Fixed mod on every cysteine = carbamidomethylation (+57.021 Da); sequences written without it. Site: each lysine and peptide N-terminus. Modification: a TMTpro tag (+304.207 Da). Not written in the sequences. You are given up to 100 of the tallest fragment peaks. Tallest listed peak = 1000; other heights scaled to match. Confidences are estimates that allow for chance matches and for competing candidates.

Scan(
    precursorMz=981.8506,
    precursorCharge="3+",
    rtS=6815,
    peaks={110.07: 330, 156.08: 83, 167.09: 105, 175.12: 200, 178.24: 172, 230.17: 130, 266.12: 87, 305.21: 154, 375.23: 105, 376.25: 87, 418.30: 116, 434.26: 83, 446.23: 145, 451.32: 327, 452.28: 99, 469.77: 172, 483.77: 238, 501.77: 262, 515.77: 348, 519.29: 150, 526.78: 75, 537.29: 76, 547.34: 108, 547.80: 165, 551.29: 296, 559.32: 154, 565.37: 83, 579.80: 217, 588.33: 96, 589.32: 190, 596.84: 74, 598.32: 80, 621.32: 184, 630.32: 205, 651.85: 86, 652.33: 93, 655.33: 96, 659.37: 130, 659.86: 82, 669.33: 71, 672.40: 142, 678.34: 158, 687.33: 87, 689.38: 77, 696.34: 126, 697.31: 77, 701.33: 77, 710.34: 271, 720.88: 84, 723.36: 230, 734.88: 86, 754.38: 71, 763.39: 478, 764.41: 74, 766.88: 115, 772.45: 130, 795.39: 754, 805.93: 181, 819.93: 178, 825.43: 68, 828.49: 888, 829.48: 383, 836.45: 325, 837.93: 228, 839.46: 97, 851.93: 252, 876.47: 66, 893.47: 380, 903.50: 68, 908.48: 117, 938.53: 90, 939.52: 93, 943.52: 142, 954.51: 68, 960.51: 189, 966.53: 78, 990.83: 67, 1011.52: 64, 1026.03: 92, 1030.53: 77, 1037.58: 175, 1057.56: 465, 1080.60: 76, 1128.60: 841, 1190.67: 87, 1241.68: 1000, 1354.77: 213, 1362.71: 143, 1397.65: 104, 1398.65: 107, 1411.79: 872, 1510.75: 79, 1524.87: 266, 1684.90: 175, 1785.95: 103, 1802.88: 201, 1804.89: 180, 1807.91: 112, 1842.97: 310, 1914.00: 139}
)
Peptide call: AM(ox)EAIGHAGTCLGILANDGVLLAAER, 0.99
Chemical formula: C119[13C]7H212N34[15N]2O40S2
Mass error: +0.7 ppm
Share of listed intensity explained: 62%
Bond coverage: 21 of 25
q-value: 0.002
Taxon: Homo sapiens
Neutral mass: 2942.530 Da
Peptide ends: one end was not made by the enzyme
What each peak is:
110.07,immonium H
175.12,y(1)
266.12,int. GHA
305.21,intact tag
376.25,b(1)
446.23,y(4)
515.77,b(7)++
551.29,b(8)++
559.32,y(5)
579.80,b(9)++
588.33,b(3)-CH4SO
621.32,b(10)-H2O++
630.32,b(10)++
652.33,b(3)
659.37,b(4)-CH4SO
672.40,y(6)
701.33,b(11)-H2O++
710.34,b(11)++
723.36,b(4)
766.88,b(12)++
772.45,b(5)-CH4SO
795.39,b(13)++
828.49,y(8)
829.48,b(6)-CH4SO
836.45,b(5)
851.93,b(14)++
893.47,b(6)
908.48,b(15)++
943.52,y(9)
960.51,prec-CH4SO+++
966.53,b(7)-CH4SO
1026.03,y(20)++
1030.53,b(7)
1057.56,y(10)
1128.60,y(11)
1241.68,y(12)
1354.77,y(13)
1411.79,y(14)
1524.87,y(15)
1684.90,y(16)
1785.95,y(17)
1842.97,y(18)
1914.00,y(19)

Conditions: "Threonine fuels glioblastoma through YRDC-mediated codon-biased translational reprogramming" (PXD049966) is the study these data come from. Origin (species): Homo sapiens. Sample details: strain: GSC456; material: glioblastoma stem cells; health: glioblastoma; fraction: 04. Enzyme used for proteolysis: trypsin. These are HCD spectra acquired on Orbitrap Fusion Lumos.